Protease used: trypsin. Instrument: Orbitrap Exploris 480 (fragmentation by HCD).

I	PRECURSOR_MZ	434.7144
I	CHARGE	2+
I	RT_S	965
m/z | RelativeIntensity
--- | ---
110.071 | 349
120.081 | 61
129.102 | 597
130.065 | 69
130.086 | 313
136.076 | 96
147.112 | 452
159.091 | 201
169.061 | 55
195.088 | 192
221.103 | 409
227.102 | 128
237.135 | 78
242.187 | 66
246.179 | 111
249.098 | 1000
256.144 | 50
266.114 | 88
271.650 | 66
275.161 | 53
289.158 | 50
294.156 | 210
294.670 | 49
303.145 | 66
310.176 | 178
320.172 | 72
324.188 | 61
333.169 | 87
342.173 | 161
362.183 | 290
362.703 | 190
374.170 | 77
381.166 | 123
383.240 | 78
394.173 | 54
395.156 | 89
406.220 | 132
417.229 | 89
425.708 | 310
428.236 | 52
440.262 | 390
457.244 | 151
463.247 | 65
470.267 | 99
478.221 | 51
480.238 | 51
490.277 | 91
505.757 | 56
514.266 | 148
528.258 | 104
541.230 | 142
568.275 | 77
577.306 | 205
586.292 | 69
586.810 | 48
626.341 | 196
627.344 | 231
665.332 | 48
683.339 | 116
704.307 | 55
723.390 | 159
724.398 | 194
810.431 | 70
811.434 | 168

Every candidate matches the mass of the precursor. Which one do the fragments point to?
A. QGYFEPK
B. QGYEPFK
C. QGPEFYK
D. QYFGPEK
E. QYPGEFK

Which one? C, QGPEFYK.

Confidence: 99%
Peak assignments:
  129.10 y1-H2O
  147.11 y1
  130.09 y1-NH3
  425.71 precursor-H2O++
  310.18 y2
  342.17 y5++
  457.24 y3
  683.34 y5
  136.08 imm(Y)
  395.16 b4-NH3
  266.11 b3-NH3
  333.17 y5-H2O++
  568.28 y4-H2O
  374.17 internal PEF
  586.29 y4
  120.08 imm(F)
  704.31 b6-H2O
  169.06 b2-NH3
  394.17 b4-H2O
  665.33 y5-H2O